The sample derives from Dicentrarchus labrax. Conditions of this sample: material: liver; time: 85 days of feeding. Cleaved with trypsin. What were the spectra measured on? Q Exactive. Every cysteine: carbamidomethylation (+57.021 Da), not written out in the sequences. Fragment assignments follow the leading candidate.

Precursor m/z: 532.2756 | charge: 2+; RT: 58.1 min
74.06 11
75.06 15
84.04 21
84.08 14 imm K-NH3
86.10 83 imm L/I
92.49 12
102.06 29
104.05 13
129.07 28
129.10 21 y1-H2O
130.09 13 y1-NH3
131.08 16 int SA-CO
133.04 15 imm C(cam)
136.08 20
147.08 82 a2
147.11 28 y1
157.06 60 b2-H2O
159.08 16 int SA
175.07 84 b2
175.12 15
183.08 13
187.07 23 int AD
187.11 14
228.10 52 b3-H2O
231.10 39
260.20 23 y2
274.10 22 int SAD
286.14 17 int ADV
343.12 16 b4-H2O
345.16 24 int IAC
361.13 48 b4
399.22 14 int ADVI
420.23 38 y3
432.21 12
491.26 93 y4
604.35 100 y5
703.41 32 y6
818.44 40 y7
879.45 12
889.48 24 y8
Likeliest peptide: SSADVIACLK
Probability: 0.99
Not ruled out: none
Modified residues: only the fixed ones
Theoretical neutral mass: 1062.5379 Da
Precursor mass error: -1.2 ppm
Explained intensity: 80%
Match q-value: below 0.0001
Source protein: Histamine N-methyltransferase (LOC127366064, A0A8C4NUR8)
Protein positions: 199-208